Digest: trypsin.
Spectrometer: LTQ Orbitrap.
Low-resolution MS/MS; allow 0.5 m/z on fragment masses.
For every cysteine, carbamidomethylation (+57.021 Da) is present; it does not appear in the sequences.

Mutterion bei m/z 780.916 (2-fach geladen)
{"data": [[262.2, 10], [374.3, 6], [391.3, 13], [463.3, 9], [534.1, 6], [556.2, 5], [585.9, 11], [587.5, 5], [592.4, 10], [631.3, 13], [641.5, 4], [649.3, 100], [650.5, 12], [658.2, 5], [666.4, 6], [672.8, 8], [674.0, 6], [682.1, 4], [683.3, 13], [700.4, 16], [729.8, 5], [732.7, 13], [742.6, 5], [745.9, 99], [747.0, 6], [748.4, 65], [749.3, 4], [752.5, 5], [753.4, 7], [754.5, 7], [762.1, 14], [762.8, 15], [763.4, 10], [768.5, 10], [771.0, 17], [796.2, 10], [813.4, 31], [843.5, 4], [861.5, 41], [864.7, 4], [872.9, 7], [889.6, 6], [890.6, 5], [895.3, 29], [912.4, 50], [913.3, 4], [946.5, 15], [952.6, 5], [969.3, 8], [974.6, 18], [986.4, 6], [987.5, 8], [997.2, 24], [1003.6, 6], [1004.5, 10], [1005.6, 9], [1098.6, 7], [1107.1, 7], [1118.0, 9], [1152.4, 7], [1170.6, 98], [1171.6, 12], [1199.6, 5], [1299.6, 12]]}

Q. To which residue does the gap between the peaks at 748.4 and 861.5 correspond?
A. The spacing comes out at 113.1. That corresponds to leucine or isoleucine (L/I), residue mass 113.1.

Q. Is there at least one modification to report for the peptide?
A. Nope.

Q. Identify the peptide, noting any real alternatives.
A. FNEPVLLVGETGTGK
Reliability: 0.99

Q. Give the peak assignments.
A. b2 (262.2) | b3-NH3 (374.3) | b3 (391.3) | y5 (463.3) | y12++ (585.9) | y6 (592.4) | y7-H2O (631.3) | y7 (649.3) | y7 isotope (650.5) | b6-NH3 (683.3) | b6 (700.4) | y8 (748.4) | y8 isotope (749.3) | b7 (813.4) | y9-H2O (843.5) | y9 (861.5) | b8 (912.4) | b8 isotope (913.3) | b9-NH3 (952.6) | y10 (974.6) | b10 (1098.6) | y12 (1170.6) | y12 isotope (1171.6) | b11 (1199.6) | y13 (1299.6)

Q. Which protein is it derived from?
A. Midasin (LOC_Os10g31864, Q109L5), residues 516 to 530.

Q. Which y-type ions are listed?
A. y5, y6, y7, y8, y9, y10, y12 and y13.

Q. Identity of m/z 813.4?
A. m/z 813.4 is due to b7, that is, the first 7 residues (FNEPVLL), charge 1+.

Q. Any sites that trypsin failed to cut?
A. Zero.